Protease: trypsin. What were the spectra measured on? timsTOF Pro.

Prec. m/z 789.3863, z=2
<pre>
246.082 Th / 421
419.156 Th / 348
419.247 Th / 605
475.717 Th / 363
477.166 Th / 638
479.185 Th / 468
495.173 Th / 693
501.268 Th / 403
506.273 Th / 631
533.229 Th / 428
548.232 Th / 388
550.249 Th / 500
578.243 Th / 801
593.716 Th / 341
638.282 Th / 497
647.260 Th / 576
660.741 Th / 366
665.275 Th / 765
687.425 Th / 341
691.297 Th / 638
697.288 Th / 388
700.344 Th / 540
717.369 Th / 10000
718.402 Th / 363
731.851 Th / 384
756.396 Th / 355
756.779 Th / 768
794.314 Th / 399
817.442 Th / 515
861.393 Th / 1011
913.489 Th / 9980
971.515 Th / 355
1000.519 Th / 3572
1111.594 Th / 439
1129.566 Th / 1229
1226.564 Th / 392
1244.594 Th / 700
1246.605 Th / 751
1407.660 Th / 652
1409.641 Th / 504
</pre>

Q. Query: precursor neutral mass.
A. First m/z − 1.00728, then × 2: 1576.758 Da.

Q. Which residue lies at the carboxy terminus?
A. It is arginine (R).

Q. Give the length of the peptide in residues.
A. 14 residues long.

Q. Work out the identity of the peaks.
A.
* 419.247 = y3 +PFR
* 506.273 = y4 +S
* 717.369 = y6 +PN
* 913.489 = y8 +PV
* 1000.519 = y9 +S
* 1129.566 = y10 +E
* 1244.594 = y11 +D
* 1407.660 = y12 +Y
* 578.243 = b5
* 665.275 = b6 +S
* 861.393 = b8 +PV
* 700.344 = y6-NH3
* 1226.564 = y11-H2O
* 647.260 = b6-H2O
* 550.249 = a5
* 495.173 = int. YDES

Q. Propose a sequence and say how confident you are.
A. VAYDESPVPNSPFR (confident, 99%)

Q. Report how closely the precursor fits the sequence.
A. The mass error is +3.7 ppm, as the calculated m/z is 789.3834.